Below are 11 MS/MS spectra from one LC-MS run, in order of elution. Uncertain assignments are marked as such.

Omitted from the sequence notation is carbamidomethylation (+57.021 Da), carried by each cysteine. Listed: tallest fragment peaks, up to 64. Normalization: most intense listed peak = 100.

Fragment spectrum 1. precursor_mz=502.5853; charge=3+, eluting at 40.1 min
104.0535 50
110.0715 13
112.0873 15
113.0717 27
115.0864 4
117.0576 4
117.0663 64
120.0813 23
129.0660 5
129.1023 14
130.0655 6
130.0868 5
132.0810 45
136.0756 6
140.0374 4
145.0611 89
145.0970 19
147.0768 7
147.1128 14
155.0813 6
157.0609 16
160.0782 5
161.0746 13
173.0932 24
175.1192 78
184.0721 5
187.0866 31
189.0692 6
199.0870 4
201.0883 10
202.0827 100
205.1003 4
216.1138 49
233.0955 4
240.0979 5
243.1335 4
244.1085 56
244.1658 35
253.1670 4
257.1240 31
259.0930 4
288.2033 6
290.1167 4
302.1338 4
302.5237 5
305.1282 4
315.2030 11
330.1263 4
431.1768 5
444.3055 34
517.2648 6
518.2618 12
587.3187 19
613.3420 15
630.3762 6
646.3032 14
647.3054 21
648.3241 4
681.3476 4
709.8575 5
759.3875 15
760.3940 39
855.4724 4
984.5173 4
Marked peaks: 175.1192 = y1, 444.3055 = y3, 630.3762 = y5, 587.3187 = y10 2+, 681.3476 = y12 2+, 709.8575 = y13 2+, 145.0611 = b2, 202.0827 = b3, 613.3420 = y5-NH3, 855.4724 = y7-NH3, 984.5173 = y8-NH3, 184.0721 = b3-H2O, 117.0663 = a2, 145.0970 = int TA-CO, 155.0813 = int TA-H2O, 161.0746 = int GM-CO, 173.0932 = int TA, 189.0692 = int GM, 201.0883 = int AE, 205.1003 = int MT-CO, 233.0955 = int MT, 243.1335 = int EI, 259.0930 = int EE, 290.1167 = int GMT, 302.1338 = int TAE, 431.1768 = int TAEE, 104.0535 = immonium M, 112.0873 = immonium R-NH3
Best hit: SGGMTAEEIADLRR, probability 99%
PTMs: none
Chemical formula: C60H104N20O23S
Calculated monoisotopic mass: 1504.7304 Da
Mass error: +2.4 ppm
Order taken from the database: T5-I9, A10-D11, L12-R13
Probably co-isolated: GWIESDAPK (2+, m/z 501.75): 147.1128 = y1, 244.1085 = b2, 244.1658 = y2, 315.2030 = y3, 517.2648 = y5, 646.3032 = y6, 759.3875 = y7

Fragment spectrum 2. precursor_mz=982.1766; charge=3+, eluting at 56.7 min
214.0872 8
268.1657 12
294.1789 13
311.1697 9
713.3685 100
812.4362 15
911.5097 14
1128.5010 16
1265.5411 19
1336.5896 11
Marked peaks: 713.3685 = y7, 812.4362 = y8, 911.5097 = y9, 311.1697 = b4-H2O
Best hit: VGTATANGGELTLSGDKGAAYVVVPQGGAQR, probability 60%; else anything else, probability 40%

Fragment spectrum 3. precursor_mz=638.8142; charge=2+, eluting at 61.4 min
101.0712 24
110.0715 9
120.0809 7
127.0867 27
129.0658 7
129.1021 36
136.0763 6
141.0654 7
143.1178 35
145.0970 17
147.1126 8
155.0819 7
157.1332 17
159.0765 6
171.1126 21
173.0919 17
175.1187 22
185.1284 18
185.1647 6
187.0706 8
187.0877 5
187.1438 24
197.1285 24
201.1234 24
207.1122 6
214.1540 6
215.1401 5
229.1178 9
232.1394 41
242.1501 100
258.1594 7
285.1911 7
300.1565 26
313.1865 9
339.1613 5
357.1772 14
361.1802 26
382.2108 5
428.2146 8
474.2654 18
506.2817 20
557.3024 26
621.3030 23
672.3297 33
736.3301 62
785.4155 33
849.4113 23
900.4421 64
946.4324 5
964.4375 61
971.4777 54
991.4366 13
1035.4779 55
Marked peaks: 175.1187 = y1, 232.1394 = y2, 361.1802 = y3, 474.2654 = y4, 621.3030 = y5, 736.3301 = y6, 849.4113 = y7, 964.4375 = y8, 1035.4779 = y9, 129.0658 = b2, 242.1501 = b3, 313.1865 = b4, 428.2146 = b5, 557.3024 = y5-CH4SO, 672.3297 = y6-CH4SO, 785.4155 = y7-CH4SO, 900.4421 = y8-CH4SO, 946.4324 = y8-H2O, 971.4777 = y9-CH4SO, 101.0712 = a2, 214.1540 = a3, 285.1911 = a4, 143.1178 = int GL-CO, 157.1332 = int LA-CO, 159.0765 = int AD-CO, 171.1126 = int GL, 185.1284 = int LA, 187.0706 = int AD, 201.1234 = int DL-CO, 229.1178 = int DL, 300.1565 = int LAD, 357.1772 = int GLAD
Best hit: AGLADLDM(ox)IEGR, probability 99%
PTMs: oxidation on M8
Chemical formula: C52H89N15O20S
Calculated monoisotopic mass: 1275.6129 Da
Mass error: +0.7 ppm
Order taken from the database: A1-G2

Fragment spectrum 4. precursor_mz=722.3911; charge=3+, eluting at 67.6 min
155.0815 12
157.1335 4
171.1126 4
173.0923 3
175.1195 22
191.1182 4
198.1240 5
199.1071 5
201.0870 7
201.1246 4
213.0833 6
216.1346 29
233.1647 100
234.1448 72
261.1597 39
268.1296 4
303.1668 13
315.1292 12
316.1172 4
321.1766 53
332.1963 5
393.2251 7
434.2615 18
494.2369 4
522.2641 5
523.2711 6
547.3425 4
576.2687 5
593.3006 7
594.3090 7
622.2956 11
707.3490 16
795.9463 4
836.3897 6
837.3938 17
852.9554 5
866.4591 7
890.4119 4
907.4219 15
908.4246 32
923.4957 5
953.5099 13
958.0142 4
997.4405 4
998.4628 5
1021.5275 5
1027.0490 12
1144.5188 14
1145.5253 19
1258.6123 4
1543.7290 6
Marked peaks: 234.1448 = y2, 321.1766 = y3, 434.2615 = y4, 547.3425 = y5, 261.1597 = b2, 332.1963 = b3, 576.2687 = b5, 866.4591 = b14 2+, 216.1346 = y2-H2O, 303.1668 = y3-H2O, 233.1647 = a2, 173.0923 = int AE-CO, 201.0870 = int AE, 201.1246 = int IS
Best hit: IFAEDLRPYRDELIISSK, probability 90%
PTMs: none
Chemical formula: C98H157N25O30
Calculated monoisotopic mass: 2164.1528 Da
Mass error: -0.6 ppm
Order taken from the database: I1-F2, E4-D5, L6-L13, S17-K18

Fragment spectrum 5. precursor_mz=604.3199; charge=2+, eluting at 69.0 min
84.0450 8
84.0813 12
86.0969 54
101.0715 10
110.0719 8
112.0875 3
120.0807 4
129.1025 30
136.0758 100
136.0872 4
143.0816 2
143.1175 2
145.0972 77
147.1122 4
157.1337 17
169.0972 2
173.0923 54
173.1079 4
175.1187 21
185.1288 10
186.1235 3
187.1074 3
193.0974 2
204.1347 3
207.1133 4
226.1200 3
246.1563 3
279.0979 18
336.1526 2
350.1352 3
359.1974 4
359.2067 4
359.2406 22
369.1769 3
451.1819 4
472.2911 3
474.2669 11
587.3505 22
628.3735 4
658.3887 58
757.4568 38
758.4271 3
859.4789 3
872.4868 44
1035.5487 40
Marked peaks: 175.1187 = y1, 246.1563 = y2, 359.2406 = y3, 474.2669 = y4, 587.3505 = y5, 658.3887 = y6, 757.4568 = y7, 872.4868 = y8, 1035.5487 = y9, 173.0923 = b2, 336.1526 = b3, 451.1819 = b4, 145.0972 = a2, 157.1337 = int AL-CO, 185.1288 = int AL, 279.0979 = int YD, 350.1352 = int AYD, 86.0969 = immonium L/I, 112.0875 = immonium R-NH3, 136.0758 = immonium Y
Best hit: TAYDVALDLAR, probability 99%
PTMs: none
Chemical formula: C53H86N14O18
Calculated monoisotopic mass: 1206.6245 Da
Mass error: +0.7 ppm
Order taken from the database: T1-A2

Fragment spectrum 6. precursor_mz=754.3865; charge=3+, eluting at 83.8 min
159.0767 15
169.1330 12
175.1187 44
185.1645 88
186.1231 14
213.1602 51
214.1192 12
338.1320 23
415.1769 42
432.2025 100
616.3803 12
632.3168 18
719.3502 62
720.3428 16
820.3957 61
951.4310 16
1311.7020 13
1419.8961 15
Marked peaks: 175.1187 = y1, 432.2025 = y3, 632.3168 = y5, 719.3502 = y6, 820.3957 = y7, 951.4310 = y8, 213.1602 = b2, 415.1769 = y3-NH3, 185.1645 = a2
Best hit: LVGSIVGHLAAYEMTSSIPCR, probability 90%
PTMs: only the fixed ones
Chemical formula: C98H161N27O30S2
Calculated monoisotopic mass: 2260.1344 Da
Mass error: +1.4 ppm
Order taken from the database: L1-V2, G3-E13, S17-I18, P19-C20

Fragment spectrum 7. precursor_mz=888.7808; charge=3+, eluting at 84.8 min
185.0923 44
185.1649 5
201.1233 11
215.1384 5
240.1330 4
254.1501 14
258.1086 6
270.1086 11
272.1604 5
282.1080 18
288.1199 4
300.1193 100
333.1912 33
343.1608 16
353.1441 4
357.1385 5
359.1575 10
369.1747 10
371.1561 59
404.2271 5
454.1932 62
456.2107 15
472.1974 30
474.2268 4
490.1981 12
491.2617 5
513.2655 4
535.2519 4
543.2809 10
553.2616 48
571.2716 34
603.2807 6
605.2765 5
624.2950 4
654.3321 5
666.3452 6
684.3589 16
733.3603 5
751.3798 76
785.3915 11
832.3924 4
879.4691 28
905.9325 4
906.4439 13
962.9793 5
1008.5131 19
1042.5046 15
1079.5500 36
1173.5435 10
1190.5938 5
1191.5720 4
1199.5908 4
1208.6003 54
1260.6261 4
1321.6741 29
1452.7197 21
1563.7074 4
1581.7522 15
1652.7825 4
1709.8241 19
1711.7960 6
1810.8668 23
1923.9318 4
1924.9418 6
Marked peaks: 333.1912 = y2, 404.2271 = y3, 491.2617 = y4, 654.3321 = y5, 751.3798 = y6, 879.4691 = y7, 1008.5131 = y8, 1079.5500 = y9, 1208.6003 = y10, 1321.6741 = y11, 1452.7197 = y12, 1581.7522 = y13, 1652.7825 = y14, 1709.8241 = y15, 1810.8668 = y16, 905.9325 = y16 2+, 1923.9318 = y17, 474.2268 = y4-NH3, 733.3603 = y6-H2O, 1190.5938 = y10-H2O, 1191.5720 = y10-NH3, 624.2950 = b7-H2O, 254.1501 = int ATV-H2O, 258.1086 = int GAE, 270.1086 = int DAT-H2O, 272.1604 = int ATV, 282.1080 = int PSD-H2O, 288.1199 = int DAT, 300.1193 = int PSD, 359.1575 = int TGAE, 371.1561 = int APSD, 571.2716 = int PSDATV, 1924.9418 = y17 13C
Best hit: VAPSDATVITGAEMIEAEKPYSAWK, probability 95%
PTMs: none
Chemical formula: C119H186N28O39S
Calculated monoisotopic mass: 2663.3153 Da
Mass error: +2.0 ppm
Order taken from the database: V1-V8, W24-K25

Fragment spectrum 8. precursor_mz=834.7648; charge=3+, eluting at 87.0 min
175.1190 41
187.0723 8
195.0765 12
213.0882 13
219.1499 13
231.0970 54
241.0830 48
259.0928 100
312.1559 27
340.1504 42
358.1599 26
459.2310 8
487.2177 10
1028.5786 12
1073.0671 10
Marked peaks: 175.1190 = y1, 1028.5786 = y10, 1073.0671 = y21 2+, 259.0928 = b2, 358.1599 = b3, 241.0830 = b2-H2O, 340.1504 = b3-H2O, 487.2177 = b4-H2O, 231.0970 = a2, 187.0723 = int AD
Best hit: EEVFADADLLASGRPSSLALVGER, probability 60%; else anything else, probability 40%

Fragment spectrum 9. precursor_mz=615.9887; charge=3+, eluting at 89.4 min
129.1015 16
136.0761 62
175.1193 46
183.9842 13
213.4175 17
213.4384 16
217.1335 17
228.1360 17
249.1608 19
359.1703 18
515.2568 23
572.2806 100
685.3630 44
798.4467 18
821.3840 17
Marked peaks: 175.1193 = y1, 515.2568 = y4, 572.2806 = y5, 685.3630 = y6, 798.4467 = y7, 821.3840 = b8, 249.1608 = a2, 228.1360 = int VQ, 136.0761 = immonium Y
Best hit: IYADGVAMVQLLGPQDR, probability 90%
PTMs: none
Chemical formula: C81H132N22O25S
Calculated monoisotopic mass: 1844.9455 Da
Mass error: -0.6 ppm
From protein: PhoH-like protein (F6W70_09560, A0A4Y4B337)
Location: 23-39
Order taken from the database: I1-M8, V9-Q10, P14-D16

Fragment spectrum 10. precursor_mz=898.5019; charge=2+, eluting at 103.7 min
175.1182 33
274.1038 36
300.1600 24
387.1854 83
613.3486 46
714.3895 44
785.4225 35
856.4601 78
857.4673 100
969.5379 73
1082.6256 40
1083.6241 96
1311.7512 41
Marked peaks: 175.1182 = y1, 613.3486 = y6, 714.3895 = y7, 785.4225 = y8, 856.4601 = y9, 969.5379 = y10, 274.1038 = b3, 387.1854 = b4, 1082.6256 = b11
Best hit: SGELVDILIAATPAAAQR, probability 90%
PTMs: none
Chemical formula: C78H134N22O26
Calculated monoisotopic mass: 1794.9840 Da
Mass error: +2.9 ppm
Order taken from the database: S1-E3, V5-L8, P13-Q17

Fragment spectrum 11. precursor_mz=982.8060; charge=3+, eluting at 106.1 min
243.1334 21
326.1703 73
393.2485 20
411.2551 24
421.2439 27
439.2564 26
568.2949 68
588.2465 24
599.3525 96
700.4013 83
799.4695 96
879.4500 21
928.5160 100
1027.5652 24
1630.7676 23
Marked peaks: 599.3525 = y5, 700.4013 = y6, 799.4695 = y7, 928.5160 = y8, 326.1703 = b3, 439.2564 = b4, 568.2949 = b5, 1630.7676 = b14, 421.2439 = b4-H2O, 879.4500 = b8-H2O, 243.1334 = int LE
Best hit: (pyro)-QLTLEESLEFARDDECVEVTPEVVR, probability 90%
PTMs: cyclisation to pyroglutamate on the N-terminus
Chemical formula: C126H200N32O47S
Calculated monoisotopic mass: 2945.3964 Da
Mass error: -0.1 ppm
From protein: Translational GTPase TypA (typA, A0ACD4B2Q7)
Location: 588-612
Order taken from the database: Q1-T3, E6-D14, E15-V17, P21-R25

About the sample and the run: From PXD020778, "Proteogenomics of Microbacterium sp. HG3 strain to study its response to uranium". The sample originates from Microbacterium sp. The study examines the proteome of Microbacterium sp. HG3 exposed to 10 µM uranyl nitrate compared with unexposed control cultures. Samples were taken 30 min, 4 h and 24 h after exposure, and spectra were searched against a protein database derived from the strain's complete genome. The sample: strain: HG3. The proteins underwent trypsin digestion. For these measurements the instrument was Q Exactive HF.